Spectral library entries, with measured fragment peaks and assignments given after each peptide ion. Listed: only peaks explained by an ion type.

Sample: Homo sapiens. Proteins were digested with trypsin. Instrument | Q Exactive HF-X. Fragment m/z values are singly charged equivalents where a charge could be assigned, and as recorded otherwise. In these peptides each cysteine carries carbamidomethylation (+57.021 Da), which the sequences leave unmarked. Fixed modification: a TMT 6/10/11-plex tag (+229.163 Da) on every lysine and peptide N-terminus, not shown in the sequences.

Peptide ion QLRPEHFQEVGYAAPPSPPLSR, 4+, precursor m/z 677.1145
110.071 6 immonium H
120.081 5 immonium F
136.076 28 immonium Y
157.097 4 int(VG)
175.119 6 y1+
185.092 6 int(PS)
195.113 4 int(PP)
230.170 13 whole tag
282.145 4 int(PPS)
472.288 9 y4+
552.314 6 y5-NH3+
569.342 39 y5+
753.426 55 y7+
833.449 4 y8-NH3+
850.478 78 y8+
853.511 5 b5+
921.516 3 y9+
990.568 11 b6+
1237.700 9 a8+
1265.695 35 b8+
1366.743 25 a9+
1377.712 6 b9-NH3+
1394.738 78 b9+
1465.812 11 a10+
1493.807 25 b10+
1533.807 5 b11-NH3+
1550.828 100 b11+
1685.898 24 a12+
1713.892 27 b12+
1784.930 16 b13+
1855.964 3 b14+
Conf.: 99%

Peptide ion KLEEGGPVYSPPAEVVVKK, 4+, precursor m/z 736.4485
136.076 8 immonium Y
230.170 34 whole tag
376.276 14 y1+
395.193 8 int(PPAE)
733.534 9 y2+
829.554 12 b3+
832.602 14 y3+
930.603 5 a4+
931.671 13 y4+
958.597 11 b4+
1015.619 9 b5+
1030.739 13 y5+
1072.640 48 b6+
1159.781 8 y6+
1169.692 25 b7+
1230.818 9 y7+
1240.766 35 a8+
1268.760 57 b8+
1327.873 54 y8+
1403.831 10 a9+
1424.925 100 y9+
1431.826 33 b9+
1490.862 6 a10+
1500.847 24 b10-H2O+
1511.957 22 y10+
1518.858 35 b10+
1675.020 8 y11+
2942.775 97 prec+
Conf.: 99%